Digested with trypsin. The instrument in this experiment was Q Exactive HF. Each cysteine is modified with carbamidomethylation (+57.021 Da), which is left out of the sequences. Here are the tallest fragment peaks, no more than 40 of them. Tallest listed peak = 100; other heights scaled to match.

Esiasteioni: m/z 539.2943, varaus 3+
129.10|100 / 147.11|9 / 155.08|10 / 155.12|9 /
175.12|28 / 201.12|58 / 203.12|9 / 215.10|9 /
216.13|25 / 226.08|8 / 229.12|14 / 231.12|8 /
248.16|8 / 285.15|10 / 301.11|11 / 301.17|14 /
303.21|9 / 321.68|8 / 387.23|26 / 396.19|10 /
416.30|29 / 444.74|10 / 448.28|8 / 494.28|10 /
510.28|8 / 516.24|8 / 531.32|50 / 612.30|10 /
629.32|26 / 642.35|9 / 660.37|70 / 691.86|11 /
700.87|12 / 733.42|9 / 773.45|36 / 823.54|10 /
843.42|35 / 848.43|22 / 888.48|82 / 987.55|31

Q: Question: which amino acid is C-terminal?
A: Arginine (R)

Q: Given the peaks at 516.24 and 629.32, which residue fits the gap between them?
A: Measured gap 113.08 versus residue mass 113.08: a match to leucine or isoleucine (L/I).

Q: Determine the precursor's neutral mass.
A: With 1.00728 as the proton mass, (m/z − 1.00728) × 3 = 1614.861 Da.

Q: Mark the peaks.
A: 175.12 [y1], 201.12 [internal-DL-28], 215.10 [internal-VD], 216.13 [b2], 229.12 [internal-DL], 285.15 [internal-NGL], 301.11 [internal-ENG], 303.21 [y2], 321.68 [y5-18(2+)], 387.23 [y6(2+)], 416.30 [y3], 444.74 [y7(2+)], 494.28 [y8(2+)], 510.28 [y13(3+)], 516.24 [b5], 531.32 [y4], 612.30 [b6-17], 629.32 [b6], 642.35 [y5-18], 660.37 [y5], 691.86 [y12-18(2+)], 700.87 [y12(2+)], 773.45 [y6], 843.42 [b8], 888.48 [y7], 987.55 [y8]

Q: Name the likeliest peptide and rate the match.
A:
1. SKENGLVDLEDLKR | 0.99